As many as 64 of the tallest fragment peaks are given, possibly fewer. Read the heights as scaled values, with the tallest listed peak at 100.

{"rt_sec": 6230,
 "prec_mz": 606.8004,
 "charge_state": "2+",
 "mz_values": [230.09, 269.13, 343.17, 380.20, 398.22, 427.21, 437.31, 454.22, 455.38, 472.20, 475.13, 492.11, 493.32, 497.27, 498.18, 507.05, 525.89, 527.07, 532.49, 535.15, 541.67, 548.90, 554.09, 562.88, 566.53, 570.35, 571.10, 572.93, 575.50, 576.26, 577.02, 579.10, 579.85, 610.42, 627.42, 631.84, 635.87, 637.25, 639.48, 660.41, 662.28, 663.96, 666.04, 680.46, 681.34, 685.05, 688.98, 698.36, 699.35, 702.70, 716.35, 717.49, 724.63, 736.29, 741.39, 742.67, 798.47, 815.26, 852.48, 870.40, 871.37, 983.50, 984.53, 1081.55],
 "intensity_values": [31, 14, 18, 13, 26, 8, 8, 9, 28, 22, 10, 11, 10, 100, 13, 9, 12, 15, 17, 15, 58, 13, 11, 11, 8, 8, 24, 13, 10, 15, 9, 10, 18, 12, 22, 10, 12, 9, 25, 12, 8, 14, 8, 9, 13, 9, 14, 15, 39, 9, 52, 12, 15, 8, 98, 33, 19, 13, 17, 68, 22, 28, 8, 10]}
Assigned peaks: 269.13 is y2 | 398.22 is y3 | 497.27 is y4 | 610.42 is y5 | 741.39 is y6 | 870.40 is y7 | 983.50 is y8 | 230.09 is b2 | 343.17 is b3 | 472.20 is b4 | 716.35 is b6 | 1081.55 is b9 | 380.20 is y3-H2O | 454.22 is b4-H2O | 698.36 is b6-H2O | 699.35 is b6-NH3 | 498.18 is y4 isotope | 717.49 is b6 isotope | 871.37 is y7 isotope | 984.53 is y8 isotope
Proposed sequence: DNLEMLVEHI
Conf.: 0.99
PTMs: none
Molecular formula: C52H85N13O18S
Mass error: +0.5 ppm
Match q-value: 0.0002
Source protein: Hsp70 nucleotide exchange factor fes1 (fes1, O43030)
Residues: 66-75
Neutral mass: 1211.586 Da

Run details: This one is from Schizosaccharomyces pombe OY26. The study compares proteases alternative to trypsin (elastase, AspN, GluC, chymotrypsin, proteinase K), alone or in sequential digestion with trypsin, for protein identification and sequence coverage in fission yeast whole cell lysates. The runs deposited here are replicate digests of one lysate with AspN or GluC. Sample details: strain: oy26; material: whole cell lysate; extract: in-gel digest with AspN. Peptides were generated by digestion with Asp-N. These are CID spectra acquired on LTQ Orbitrap Elite. Expect fragment mass errors of up to 0.5 m/z.